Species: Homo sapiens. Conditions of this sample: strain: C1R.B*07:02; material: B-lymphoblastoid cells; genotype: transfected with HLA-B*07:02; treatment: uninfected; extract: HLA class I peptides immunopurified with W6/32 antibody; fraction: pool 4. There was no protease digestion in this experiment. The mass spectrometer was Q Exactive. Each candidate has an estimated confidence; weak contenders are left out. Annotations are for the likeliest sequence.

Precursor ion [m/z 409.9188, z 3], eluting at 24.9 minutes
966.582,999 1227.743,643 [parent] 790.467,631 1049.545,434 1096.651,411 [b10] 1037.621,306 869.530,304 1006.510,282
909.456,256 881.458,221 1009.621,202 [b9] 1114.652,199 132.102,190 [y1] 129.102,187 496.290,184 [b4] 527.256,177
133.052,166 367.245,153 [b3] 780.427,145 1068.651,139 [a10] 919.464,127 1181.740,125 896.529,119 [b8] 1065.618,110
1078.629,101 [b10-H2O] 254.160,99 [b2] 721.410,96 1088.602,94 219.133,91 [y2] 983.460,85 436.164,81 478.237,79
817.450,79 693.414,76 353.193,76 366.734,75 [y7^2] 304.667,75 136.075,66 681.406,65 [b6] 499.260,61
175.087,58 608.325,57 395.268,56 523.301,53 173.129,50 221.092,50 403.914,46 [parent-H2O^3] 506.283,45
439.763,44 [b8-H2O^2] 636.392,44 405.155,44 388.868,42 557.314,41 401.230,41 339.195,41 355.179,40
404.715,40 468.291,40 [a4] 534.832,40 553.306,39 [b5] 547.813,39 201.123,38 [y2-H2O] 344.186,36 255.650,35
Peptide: RPLEGKKSLSL [99%]
Modified residues: none; Molecular formula: C54H98N16O16; Explained intensity: 30%; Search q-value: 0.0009; Taxon: Homo sapiens; Measured neutral mass: 1226.735 Da; Order not shown by the fragments: R1-P2, K7-S8